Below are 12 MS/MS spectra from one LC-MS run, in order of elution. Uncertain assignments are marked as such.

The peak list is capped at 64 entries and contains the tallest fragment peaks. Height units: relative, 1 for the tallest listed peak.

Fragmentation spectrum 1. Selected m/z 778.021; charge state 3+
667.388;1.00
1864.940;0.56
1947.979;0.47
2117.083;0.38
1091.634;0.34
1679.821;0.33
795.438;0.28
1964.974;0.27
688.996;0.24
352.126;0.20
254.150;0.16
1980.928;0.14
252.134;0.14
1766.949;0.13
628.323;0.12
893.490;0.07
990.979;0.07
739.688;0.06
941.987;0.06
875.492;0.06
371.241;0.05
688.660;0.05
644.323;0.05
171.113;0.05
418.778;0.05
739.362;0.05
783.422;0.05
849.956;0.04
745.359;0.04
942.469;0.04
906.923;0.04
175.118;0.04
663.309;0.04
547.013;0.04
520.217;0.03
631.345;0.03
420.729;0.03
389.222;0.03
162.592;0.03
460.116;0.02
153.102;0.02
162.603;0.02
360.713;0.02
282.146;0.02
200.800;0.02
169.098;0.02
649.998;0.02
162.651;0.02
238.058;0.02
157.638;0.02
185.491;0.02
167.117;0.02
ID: AVT[+79.9663]PASS[+79.9663]AKTS[+79.9663]PAKQPAQPVR (confidence 0.40); alternatively AVT[+79.9663]PAS[+79.9663]SAKTS[+79.9663]PAKQPAQPVR (confidence 0.35); alternatively AVT[+79.9663]PASS[+79.9663]AKT[+79.9663]SPAKQPAQPVR (confidence 0.05); alternatively AVT[+79.9663]PASSAKT[+79.9663]S[+79.9663]PAKQPAQPVR (confidence 0.05); alternatively another sequence or form (confidence 0.15)
Explained peaks (top candidate): y1 175.118; y3 371.241; y6 667.388; y10 1091.634; y16++ 906.923; y18 1980.928; b2 171.113; b3 352.126; b5 520.217; y18-H3PO4++ 941.987; b2-H2O 153.102; b3-H3PO4 254.150; precursor-H3PO4+++ 745.359; int(PA) 169.098

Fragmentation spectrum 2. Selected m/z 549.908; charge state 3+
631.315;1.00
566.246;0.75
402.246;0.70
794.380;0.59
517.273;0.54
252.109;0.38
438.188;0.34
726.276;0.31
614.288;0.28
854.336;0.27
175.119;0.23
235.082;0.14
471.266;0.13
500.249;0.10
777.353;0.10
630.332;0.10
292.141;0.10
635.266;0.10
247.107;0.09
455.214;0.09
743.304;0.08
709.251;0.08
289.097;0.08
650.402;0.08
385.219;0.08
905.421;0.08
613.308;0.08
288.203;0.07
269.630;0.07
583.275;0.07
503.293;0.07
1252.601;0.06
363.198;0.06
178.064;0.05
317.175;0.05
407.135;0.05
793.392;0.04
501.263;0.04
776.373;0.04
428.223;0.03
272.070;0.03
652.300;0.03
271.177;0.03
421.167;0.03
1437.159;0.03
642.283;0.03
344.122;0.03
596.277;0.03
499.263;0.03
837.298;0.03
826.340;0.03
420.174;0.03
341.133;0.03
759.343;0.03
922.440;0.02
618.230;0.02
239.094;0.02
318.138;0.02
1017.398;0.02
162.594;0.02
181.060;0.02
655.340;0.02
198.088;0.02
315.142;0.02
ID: NHWQC[+57.0215]QYNN[+0.9840]NIR (confidence 0.98)
Backbone bonds with an ion: 10 of 11; Source protein: E1 ubiquitin-activating enzyme (LOC113094692, A0A6P6P543)
Explained peaks: y1 175.119; y2 288.203; y3 402.246; y4 517.273; y5 631.315; y6 794.380; y7 922.440; b2 252.109; b3 438.188; b4 566.246; b5 726.276; b6 854.336; b7 1017.398; y2-NH3 271.177; y3-NH3 385.219; y4-H2O 499.263; y4-NH3 500.249; y5-NH3 614.288; y6-NH3 777.353; b2-NH3 235.082; b3-H2O 420.174; b5-NH3 709.251; a6 826.340; int(QC[+57.0215]) 289.097; int(WQ) 315.142; int(NN[+0.9840]N) 344.122

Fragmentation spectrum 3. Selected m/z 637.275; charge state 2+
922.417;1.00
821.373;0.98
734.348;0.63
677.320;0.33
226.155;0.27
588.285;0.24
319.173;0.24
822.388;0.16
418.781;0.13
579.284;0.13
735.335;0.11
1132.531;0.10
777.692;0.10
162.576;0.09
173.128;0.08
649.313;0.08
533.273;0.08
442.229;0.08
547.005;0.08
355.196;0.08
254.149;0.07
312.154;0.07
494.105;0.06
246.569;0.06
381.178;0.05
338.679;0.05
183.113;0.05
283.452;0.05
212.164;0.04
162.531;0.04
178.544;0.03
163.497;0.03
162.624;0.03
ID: AS[+79.9663]LTSGGSVDGSR (confidence 0.99)
Backbone bonds with an ion: 6 of 12
Explained peaks: y3 319.173; y5 533.273; y7 677.320; y8 734.348; y9 821.373; y10 922.417; b3-H3PO4 254.149; b4-H3PO4 355.196; b5-H3PO4 442.229; precursor-H3PO4++ 588.285

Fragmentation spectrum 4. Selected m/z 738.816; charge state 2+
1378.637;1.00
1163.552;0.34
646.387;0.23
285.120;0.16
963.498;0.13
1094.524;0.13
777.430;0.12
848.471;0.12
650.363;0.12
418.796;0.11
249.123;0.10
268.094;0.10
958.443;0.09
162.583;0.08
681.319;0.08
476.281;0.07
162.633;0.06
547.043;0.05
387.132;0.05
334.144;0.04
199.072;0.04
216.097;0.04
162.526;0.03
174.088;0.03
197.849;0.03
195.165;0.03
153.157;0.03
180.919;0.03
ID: SQS[+79.9663]MDAMGLSNKK (confidence 0.98)
Backbone bonds with an ion: 7 of 12
Explained peaks: y4 476.281; y6 646.387; y7 777.430; y8 848.471; y9 963.498; y10 1094.524; b2 216.097; y11-H3PO4 1163.552; b2-NH3 199.072; b3-H3PO4 285.120

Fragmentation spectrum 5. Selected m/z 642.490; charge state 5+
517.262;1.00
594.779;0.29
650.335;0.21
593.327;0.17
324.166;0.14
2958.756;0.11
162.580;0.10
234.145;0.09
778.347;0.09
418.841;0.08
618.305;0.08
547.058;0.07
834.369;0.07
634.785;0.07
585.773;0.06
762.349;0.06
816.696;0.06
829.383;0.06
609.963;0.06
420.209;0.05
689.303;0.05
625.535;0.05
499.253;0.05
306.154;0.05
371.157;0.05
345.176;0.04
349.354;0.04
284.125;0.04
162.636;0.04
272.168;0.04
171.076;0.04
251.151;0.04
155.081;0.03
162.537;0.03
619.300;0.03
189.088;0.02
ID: VSHITFAHEVGHNFGSPHDSGSEC[+57.0215]TPGESK as its M+1 isotope (confidence 0.60); alternatively another sequence or form (confidence 0.40)
Explained peaks: y2 234.145; y4 420.209; y5 517.262; y6 618.305; y7 778.347; b3 324.166; y3-H2O 345.176; y5-H2O 499.253; b3-H2O 306.154; int(PG) 155.081; int(HI) 251.151; int(PGE) 284.125; int(PGES) 371.157

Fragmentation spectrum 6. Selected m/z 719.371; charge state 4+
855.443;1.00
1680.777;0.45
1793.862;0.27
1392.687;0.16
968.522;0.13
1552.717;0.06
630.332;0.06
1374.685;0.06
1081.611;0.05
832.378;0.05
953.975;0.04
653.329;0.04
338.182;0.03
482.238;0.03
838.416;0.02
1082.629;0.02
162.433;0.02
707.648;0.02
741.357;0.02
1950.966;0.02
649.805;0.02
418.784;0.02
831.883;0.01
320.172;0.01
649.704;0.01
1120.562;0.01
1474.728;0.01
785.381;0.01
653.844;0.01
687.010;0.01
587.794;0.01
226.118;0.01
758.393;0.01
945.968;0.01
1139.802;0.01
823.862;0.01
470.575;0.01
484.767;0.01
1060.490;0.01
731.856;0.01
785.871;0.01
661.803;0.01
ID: LSHPIKNTNDANSC[+57.0215]QIIIPQNQVNR (confidence 0.90)
Backbone bonds with an ion: 10 of 24
Explained peaks: y5 630.332; y6 758.393; y7 855.443; y8 968.522; y8++ 484.767; y9 1081.611; b3 338.182; b12++ 653.329; b13 1392.687; b14 1552.717; b15 1680.777; b16 1793.862; b17++ 953.975; y6-NH3 741.357; y7-NH3 838.416; b3-H2O 320.172; b11-NH3++ 587.794; b13-H2O 1374.685; b15-H2O++ 831.883; b15-NH3++ 832.378; int(PQ) 226.118

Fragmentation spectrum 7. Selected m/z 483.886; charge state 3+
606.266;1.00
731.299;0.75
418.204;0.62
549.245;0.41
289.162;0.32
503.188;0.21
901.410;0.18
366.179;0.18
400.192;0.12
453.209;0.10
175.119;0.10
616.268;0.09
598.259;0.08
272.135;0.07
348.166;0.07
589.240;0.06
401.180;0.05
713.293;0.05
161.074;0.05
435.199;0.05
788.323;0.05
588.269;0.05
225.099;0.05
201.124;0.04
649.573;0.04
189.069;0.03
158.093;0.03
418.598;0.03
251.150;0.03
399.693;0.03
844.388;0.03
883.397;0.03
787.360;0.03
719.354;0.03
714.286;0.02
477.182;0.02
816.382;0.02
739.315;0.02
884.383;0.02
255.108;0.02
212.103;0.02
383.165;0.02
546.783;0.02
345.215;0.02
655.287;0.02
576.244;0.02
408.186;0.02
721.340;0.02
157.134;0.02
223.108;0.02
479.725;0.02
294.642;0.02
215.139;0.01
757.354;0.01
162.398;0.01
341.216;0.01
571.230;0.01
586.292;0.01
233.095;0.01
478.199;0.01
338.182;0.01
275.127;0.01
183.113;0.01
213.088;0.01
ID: DLHSYDLGMENR (confidence 0.99)
Backbone bonds with an ion: 9 of 11
Explained peaks: y1 175.119; y2 289.162; y3 418.204; y4 549.245; y4++ 275.127; y5 606.266; y6 719.354; b3 366.179; b4 453.209; b5 616.268; b6 731.299; b7 844.388; b8 901.410; y1-NH3 158.093; y2-NH3 272.135; y3-H2O 400.192; y3-NH3 401.180; y5-NH3 589.240; b3-H2O 348.166; b4-H2O 435.199; b5-H2O 598.259; b6-H2O 713.293; b8-H2O 883.397; a2 201.124; a3 338.182; int(GM-CO) 161.074; int(GM) 189.069; int(HS) 225.099; int(LH) 251.150; int(HSYD) 503.188

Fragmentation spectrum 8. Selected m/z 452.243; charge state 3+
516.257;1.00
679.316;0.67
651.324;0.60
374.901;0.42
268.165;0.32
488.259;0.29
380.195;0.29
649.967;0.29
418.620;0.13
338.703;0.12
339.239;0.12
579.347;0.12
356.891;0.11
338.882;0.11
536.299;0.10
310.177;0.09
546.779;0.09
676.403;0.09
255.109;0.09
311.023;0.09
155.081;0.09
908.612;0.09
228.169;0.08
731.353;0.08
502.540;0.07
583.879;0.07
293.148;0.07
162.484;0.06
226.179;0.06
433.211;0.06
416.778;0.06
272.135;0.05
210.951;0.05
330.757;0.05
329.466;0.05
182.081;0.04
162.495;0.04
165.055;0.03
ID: DRPFYPGLVKY (confidence 0.99)
Backbone bonds with an ion: 6 of 10; Source protein: Nucleoside diphosphate kinase (LOC113068434, A0A6P6MKJ0)
Explained peaks: y1 182.081; y2 310.177; y5 579.347; y6 676.403; y6++ 338.703; b2 272.135; b4 516.257; b5 679.316; y2-NH3 293.148; b2-NH3 255.109; a4 488.259; a5 651.324; int(PGL) 268.165

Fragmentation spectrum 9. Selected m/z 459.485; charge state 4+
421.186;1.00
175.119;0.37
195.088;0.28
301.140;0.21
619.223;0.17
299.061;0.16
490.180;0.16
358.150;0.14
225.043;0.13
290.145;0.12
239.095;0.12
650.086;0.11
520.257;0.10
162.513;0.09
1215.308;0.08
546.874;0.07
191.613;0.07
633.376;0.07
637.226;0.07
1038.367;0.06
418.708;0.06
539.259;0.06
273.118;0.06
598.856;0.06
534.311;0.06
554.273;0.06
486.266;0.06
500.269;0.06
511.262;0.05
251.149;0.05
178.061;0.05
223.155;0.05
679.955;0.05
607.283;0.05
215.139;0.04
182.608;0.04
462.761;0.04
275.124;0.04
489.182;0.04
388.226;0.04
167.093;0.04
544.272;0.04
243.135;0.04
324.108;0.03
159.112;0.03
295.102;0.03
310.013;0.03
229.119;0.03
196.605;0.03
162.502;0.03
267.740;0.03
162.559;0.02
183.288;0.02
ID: GHYTIGKEIIDSVMDR as its M+1 isotope (confidence 0.99)
Backbone bonds with an ion: 9 of 15; Source protein: Tubulin alpha chain (LOC113095990, A0A6P6P896)
Explained peaks: y1 175.119; y2 290.145; y3 421.186; y4 520.257; y5 607.283; y9++ 539.259; b2 195.088; b3 358.150; b9++ 500.269; y2-NH3 273.118; b5-H2O 554.273; a2 167.093; int(TI) 215.139; int(ID) 229.119; int(EI) 243.135

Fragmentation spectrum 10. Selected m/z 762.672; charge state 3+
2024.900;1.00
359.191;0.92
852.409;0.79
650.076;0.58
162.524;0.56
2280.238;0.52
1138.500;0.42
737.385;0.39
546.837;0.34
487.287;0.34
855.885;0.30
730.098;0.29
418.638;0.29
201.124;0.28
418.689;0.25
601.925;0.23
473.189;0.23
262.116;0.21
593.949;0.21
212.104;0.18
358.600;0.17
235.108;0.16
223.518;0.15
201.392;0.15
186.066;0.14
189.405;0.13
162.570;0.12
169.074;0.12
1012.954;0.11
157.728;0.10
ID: GGFSDLDLEDVGNDN[+0.9840]SYKPDK (confidence 0.90)
Backbone bonds with an ion: 7 of 20; Source protein: CD99 antigen-like protein 2 (LOC113052078, A0A6P6KIV8)
Explained peaks: y3 359.191; y4 487.287; y6 737.385; y7 852.409; y10 1138.500; b3 262.116; b19 2024.900; b19++ 1012.954; int(FS) 235.108; int(DLED) 473.189

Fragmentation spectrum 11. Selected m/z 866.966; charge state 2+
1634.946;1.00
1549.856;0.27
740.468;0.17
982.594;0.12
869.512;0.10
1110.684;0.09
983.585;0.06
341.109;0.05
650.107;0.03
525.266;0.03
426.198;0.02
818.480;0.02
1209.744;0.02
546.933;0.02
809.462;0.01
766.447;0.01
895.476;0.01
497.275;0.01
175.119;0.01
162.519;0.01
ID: IS[+79.9663]QDVKLEPEILLR (confidence 0.90)
Backbone bonds with an ion: 5 of 13
Explained peaks: y1 175.119; y6 740.468; y7 869.512; y8 982.594; y9 1110.684; b4-H3PO4 426.198; b5-H3PO4 525.266; b7-H3PO4 766.447

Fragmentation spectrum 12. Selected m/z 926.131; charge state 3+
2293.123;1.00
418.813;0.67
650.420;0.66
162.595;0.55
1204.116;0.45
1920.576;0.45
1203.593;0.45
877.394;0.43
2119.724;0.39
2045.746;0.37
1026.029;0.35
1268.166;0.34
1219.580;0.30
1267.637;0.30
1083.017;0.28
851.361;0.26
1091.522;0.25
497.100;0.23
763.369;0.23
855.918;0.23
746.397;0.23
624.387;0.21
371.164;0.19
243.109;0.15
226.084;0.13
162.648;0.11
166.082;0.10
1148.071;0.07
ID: NQQLQDQLVQQLVQTLNNSLC[+57.0215]NR plus a sodium ion in place of a proton (+21.982 Da), site not determined (confidence 0.40); alternatively another sequence or form (confidence 0.60)
Explained peaks: y9 1091.522; y10 1219.580; y19 2293.123; y20++ 1203.593; y21++ 1267.637; b2 243.109; b3 371.164; b2-NH3 226.084

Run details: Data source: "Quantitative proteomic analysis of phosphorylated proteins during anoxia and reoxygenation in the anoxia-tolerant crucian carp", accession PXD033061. Sample species: Carassius carassius. Sample conditions: material: brain; extract: phosphopeptides (TiO2 enrichment). The proteins had been digested by trypsin. Instrument used: Q Exactive.